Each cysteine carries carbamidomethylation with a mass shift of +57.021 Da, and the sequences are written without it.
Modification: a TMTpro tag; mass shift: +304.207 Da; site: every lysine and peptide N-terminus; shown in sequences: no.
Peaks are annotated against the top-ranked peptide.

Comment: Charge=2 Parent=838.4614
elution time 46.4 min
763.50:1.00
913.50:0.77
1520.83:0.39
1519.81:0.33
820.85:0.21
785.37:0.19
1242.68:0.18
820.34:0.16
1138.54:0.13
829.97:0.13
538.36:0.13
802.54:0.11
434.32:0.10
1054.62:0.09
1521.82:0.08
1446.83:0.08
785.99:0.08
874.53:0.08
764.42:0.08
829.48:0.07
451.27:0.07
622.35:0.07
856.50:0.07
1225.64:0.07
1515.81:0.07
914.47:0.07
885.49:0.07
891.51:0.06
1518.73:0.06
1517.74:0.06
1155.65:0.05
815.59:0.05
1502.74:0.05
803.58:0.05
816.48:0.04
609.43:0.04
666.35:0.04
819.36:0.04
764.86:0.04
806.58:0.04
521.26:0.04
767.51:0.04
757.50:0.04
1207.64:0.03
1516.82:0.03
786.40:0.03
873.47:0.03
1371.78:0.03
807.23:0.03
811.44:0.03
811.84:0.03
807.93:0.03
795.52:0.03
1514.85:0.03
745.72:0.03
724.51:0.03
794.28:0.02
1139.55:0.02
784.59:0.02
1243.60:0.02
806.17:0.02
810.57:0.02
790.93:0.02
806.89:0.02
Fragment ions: 763.50 [y5], 913.50 [b5], 785.37 [b4], 1242.68 [y9], 1138.54 [b8], 538.36 [y2], 434.32 [b1], 1054.62 [y7], 874.53 [y6-NH3], 764.42 [y5 isotope], 829.48 [parent-H2O++], 451.27 [y1], 622.35 [b3], 914.47 [b5 isotope], 885.49 [a5], 891.51 [y6], 1155.65 [y8], 609.43 [y3], 666.35 [y4], 521.26 [b2], 767.51 [b4-H2O], 757.50 [a4], 1207.64 [b9-H2O], 873.47 [y6-H2O], 1139.55 [b8 isotope], 1243.60 [y9 isotope]
First choice: ESTYQPGASK
Match confidence: 99%
Modifications: only the fixed ones
Chemical formula: C61[13C]14H120N14[15N]4O24
Backbone bonds with an ion: 9 of 9
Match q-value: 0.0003
Source protein: Cytochrome (KY5_7053c, A0A291QK38)
Protein positions: 180-189
Observed mass: 1674.908 Da

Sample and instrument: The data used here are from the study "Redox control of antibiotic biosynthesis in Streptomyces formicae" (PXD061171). Source species: Streptomyces formicae. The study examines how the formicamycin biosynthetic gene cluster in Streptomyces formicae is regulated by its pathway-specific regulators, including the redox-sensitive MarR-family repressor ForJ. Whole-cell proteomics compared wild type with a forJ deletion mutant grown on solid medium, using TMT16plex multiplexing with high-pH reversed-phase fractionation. Peptides were produced with trypsin as the protease. These are CID spectra acquired on Orbitrap Eclipse. Fragment tolerance: 0.5 m/z.